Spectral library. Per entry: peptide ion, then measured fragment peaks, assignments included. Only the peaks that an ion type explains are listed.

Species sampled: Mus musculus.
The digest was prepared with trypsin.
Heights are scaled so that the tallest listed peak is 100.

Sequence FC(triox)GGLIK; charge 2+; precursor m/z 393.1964
- picco 120.081: 100 immonium F
- picco 129.102: 19 y1-H2O+
- picco 130.086: 20 y1-NH3+
- picco 147.113: 34 y1+
- picco 228.134: 12 int GGL
- picco 242.187: 2 y2-H2O+
- picco 260.197: 18 y2+
- picco 266.044: 4 int C(triox)GG
- picco 299.070: 4 b2+
- picco 341.218: 3 int GGLI
- picco 373.283: 4 y3+
- picco 379.128: 8 int C(triox)GGL
- picco 385.117: 4 a4+
- picco 413.113: 8 b4+
- picco 430.304: 7 y4+
- picco 487.323: 21 y5+
- picco 638.321: 4 y6+
Confidence in the match: fairly confident

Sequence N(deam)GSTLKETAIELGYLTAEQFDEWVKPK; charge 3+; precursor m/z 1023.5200
- picco 101.071: 8 immonium Q
- picco 102.055: 9 immonium E
- picco 120.081: 42 immonium F
- picco 129.102: 45 y1-H2O+
- picco 136.076: 100 immonium Y
- picco 147.112: 16 y1+
- picco 159.091: 8 immonium W
- picco 173.092: 8 int TA
- picco 197.128: 8 int TL-H2O
- picco 215.138: 14 int TL
- picco 226.154: 15 y2-H2O+
- picco 243.133: 13 int IE
- picco 244.165: 60 y2+
- picco 258.108: 11 int EQ
- picco 300.157: 8 int ELG
- picco 302.168: 10 int STL
- picco 372.261: 33 y3+
- picco 456.208: 10 b5-H2O+
- picco 471.330: 10 y4+
- picco 474.221: 9 b5+
- picco 564.282: 8 b11-H2O++
- picco 573.288: 33 b11++
- picco 629.827: 15 b12++
- picco 657.407: 20 y5+
- picco 658.331: 30 b13++
- picco 688.851: 11 y11++
- picco 731.357: 17 b7+
- picco 739.366: 12 y12++
- picco 739.865: 22 b14++
- picco 786.443: 14 y6+
- picco 795.918: 10 y13++
- picco 796.409: 10 b15++
- picco 832.400: 16 b8+
- picco 885.433: 8 b9-H2O+
- picco 901.476: 13 y7+
- picco 903.434: 26 b9+
- picco 1016.520: 29 b10+
- picco 1048.538: 31 y8+
- picco 1145.569: 36 b11+
- picco 1159.566: 11 y9-NH3+
- picco 1176.594: 25 y9+
- picco 1258.650: 13 b12+
- picco 1298.658: 13 b13-NH3+
- picco 1305.642: 32 y10+
- picco 1315.678: 38 b13+
- picco 1376.681: 32 y11+
- picco 1477.734: 53 y12+
- picco 1590.801: 18 y13+
Confidence in the match: fairly confident

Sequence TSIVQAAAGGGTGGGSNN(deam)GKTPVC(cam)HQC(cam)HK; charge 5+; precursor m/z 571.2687
- picco 101.071: 19 immonium Q
- picco 110.071: 11 immonium H
- picco 129.102: 43 y1-H2O+
- picco 130.086: 10 y1-NH3+
- picco 147.113: 27 y1+
- picco 161.091: 16 a2+
- picco 189.087: 16 b2+
- picco 198.087: 13 int GGT-H2O
- picco 200.102: 14 int AAG
- picco 216.098: 100 int GGT
- picco 284.161: 24 b3-H2O+
- picco 302.172: 12 b3+
- picco 401.237: 10 b4+
- picco 529.295: 10 b5+
- picco 533.234: 18 y8++
- picco 582.319: 11 b6-H2O+
- picco 583.766: 12 y9++
- picco 594.597: 14 y16+++
- picco 600.335: 29 b6+
- picco 613.604: 26 y17+++
- picco 647.290: 11 y18+++
- picco 671.365: 17 b7+
- picco 676.319: 28 y11++
- picco 692.300: 12 y5-NH3+
- picco 733.838: 28 y12++
- picco 869.348: 15 y6+
- picco 891.389: 14 y16++
- picco 919.909: 16 y17++
- picco 1065.468: 21 y8+
Confidence in the match: fairly confident

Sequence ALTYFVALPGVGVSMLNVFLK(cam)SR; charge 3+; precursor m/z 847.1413
- picco 104.053: 3 immonium M
- picco 120.081: 16 immonium F
- picco 136.076: 18 immonium Y
- picco 155.081: 15 int PG
- picco 157.133: 21 a2+
- picco 171.112: 6 int VA
- picco 175.119: 6 y1+
- picco 185.128: 23 b2+
- picco 215.139: 3 int LT
- picco 219.149: 3 int FV-CO
- picco 237.123: 15 int TY-CO
- picco 247.144: 9 int FV
- picco 254.150: 13 int PGV
- picco 262.151: 7 y2+
- picco 265.118: 12 int TY
- picco 268.165: 24 b3-H2O+
- picco 283.143: 6 int YF-CO
- picco 286.175: 18 b3+
- picco 311.137: 8 int YF
- picco 311.172: 12 int PGVG
- picco 318.181: 20 int FVA
- picco 394.176: 3 int TYF-H2O
- picco 412.186: 10 int TYF
- picco 447.266: 10 y3+
- picco 497.271: 4 int PGVGVS
- picco 560.351: 7 y4+
- picco 568.312: 3 a5+
- picco 578.297: 4 b5-H2O+
- picco 596.309: 3 b5+
- picco 677.363: 7 b6-H2O+
- picco 695.376: 4 b6+
- picco 704.397: 6 y12++
- picco 707.419: 16 y5+
- picco 748.401: 4 b7-H2O+
- picco 782.437: 4 y14++
- picco 806.488: 8 y6+
- picco 821.960: 4 y15-H2O++
- picco 830.963: 100 y15++
- picco 887.504: 15 y16++
- picco 920.529: 21 y7+
- picco 1033.616: 15 y8+
- picco 1164.653: 11 y9+
- picco 1251.685: 39 y10+
- picco 1350.758: 9 y11+
- picco 1407.775: 28 y12+
- picco 1660.919: 26 y15+
Confidence in the match: fairly confident